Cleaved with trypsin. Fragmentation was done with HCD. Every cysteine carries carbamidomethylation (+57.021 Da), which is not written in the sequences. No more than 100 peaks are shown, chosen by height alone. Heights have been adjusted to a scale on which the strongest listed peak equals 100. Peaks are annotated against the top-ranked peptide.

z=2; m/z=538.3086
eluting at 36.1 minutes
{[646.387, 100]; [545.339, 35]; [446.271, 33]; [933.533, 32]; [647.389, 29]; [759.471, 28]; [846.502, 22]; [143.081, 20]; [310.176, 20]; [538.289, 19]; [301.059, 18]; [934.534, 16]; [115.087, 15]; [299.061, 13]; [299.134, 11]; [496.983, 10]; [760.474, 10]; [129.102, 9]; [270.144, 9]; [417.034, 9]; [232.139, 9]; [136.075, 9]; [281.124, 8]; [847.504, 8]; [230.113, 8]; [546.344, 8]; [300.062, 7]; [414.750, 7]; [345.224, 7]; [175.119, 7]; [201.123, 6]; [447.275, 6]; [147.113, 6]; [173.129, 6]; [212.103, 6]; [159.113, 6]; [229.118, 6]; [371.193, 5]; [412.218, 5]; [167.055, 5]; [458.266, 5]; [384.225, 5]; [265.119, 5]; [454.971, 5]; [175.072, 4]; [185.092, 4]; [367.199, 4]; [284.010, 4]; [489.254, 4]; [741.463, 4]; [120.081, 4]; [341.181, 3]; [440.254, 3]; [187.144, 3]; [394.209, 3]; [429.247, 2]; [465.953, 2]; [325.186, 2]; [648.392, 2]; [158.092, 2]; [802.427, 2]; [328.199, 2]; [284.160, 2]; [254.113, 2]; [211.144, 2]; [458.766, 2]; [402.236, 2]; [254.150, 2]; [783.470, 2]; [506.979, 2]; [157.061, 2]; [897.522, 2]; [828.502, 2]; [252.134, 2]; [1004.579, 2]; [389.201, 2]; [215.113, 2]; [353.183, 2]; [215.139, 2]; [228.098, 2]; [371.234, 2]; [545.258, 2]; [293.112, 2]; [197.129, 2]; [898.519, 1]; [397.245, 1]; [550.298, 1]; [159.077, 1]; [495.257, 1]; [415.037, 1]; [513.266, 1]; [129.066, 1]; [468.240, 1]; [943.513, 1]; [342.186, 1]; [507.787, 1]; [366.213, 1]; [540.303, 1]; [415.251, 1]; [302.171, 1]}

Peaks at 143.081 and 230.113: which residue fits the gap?
The peaks are 87.032 apart, matching serine (S) with residue mass 87.032.

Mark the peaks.
115.087 a2; 143.081 b2; 157.061 SS-H2O internal; 158.092 y1-NH3; 159.077 AS internal; 173.129 SL-CO internal; 175.072 SS internal; 175.119 y1; 187.144 LT-CO internal; 197.129 LT-H2O internal; 201.123 SL internal; 212.103 b3-H2O; 215.113 y2-NH3; 215.139 LT internal; 230.113 b3; 232.139 y2; 284.160 SLT-H2O internal; 299.134 b4-H2O; 302.171 SLT internal; 328.199 y3-NH3; 345.224 y3; 371.234 y7-H2O++; 389.201 SSLT internal; 412.218 b5-H2O; 414.750 y8-H2O++; 415.251 y8-H2O++ M+1; 429.247 y4-NH3; 446.271 y4; 447.275 y4 M+1; 458.266 y9-H2O++; 458.766 y9-H2O++ M+1; 513.266 b6-H2O; 545.339 y5; 546.344 y5 M+1; 646.387 y6; 647.389 y6 M+1; 648.392 y6 M+2; 741.463 y7-H2O; 759.471 y7; 760.474 y7 M+1; 846.502 y8; 847.504 y8 M+1; 933.533 y9; 934.534 y9 M+1; 1004.579 y10

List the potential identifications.
AASSLTVTLGR (prob. 99%)

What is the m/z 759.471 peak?
m/z 759.471, ion y7, the last 7 residues (LTVTLGR), charge 1+.

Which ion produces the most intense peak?
The m/z 646.387 peak is y6, meaning the last 6 residues (TVTLGR), charge 1+.

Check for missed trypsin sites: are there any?
No.